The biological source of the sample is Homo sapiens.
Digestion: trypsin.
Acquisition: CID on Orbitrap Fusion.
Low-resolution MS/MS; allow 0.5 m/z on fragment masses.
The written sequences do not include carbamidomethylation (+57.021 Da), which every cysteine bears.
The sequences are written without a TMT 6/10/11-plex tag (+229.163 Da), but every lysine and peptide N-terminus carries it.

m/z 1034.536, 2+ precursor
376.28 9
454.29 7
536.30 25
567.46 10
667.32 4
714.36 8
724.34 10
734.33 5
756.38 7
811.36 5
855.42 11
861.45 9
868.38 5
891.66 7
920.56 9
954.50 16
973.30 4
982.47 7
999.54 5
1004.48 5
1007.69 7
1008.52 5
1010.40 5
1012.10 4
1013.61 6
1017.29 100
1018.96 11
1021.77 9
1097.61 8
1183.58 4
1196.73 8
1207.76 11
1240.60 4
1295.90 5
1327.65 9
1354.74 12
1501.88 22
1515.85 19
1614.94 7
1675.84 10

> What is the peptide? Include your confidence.
SHIFFWTWSGNSLTR 0.99

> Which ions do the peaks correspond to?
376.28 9 ?
454.29 7 b2+
536.30 25 ?
567.46 10 b3+
667.32 4 ?
714.36 8 b4+
724.34 10 ?
734.33 5 y7+
756.38 7 ?
811.36 5 ?
855.42 11 ?
861.45 9 b5+
868.38 5 ?
891.66 7 ?
920.56 9 y8+
954.50 16 ?
973.30 4 ?
982.47 7 ?
999.54 5 ?
1004.48 5 y9-NH3+
1007.69 7 ?
1008.52 5 ?
1010.40 5 ?
1012.10 4 ?
1013.61 6 ?
1017.29 100 ?
1018.96 11 ?
1021.77 9 y9+
1097.61 8 ?
1183.58 4 ?
1196.73 8 ?
1207.76 11 y10+
1240.60 4 ?
1295.90 5 ?
1327.65 9 ?
1354.74 12 y11+
1501.88 22 y12+
1515.85 19 ?
1614.94 7 y13+
1675.84 10 ?

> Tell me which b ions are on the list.
b2, b3, b4 and b5.

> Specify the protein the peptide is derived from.
Echinoderm microtubule-associated protein-like 4 (EML4, Q9HC35), residues 431 to 445.

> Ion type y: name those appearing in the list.
y7, y8, y9, y10, y11, y12 and y13.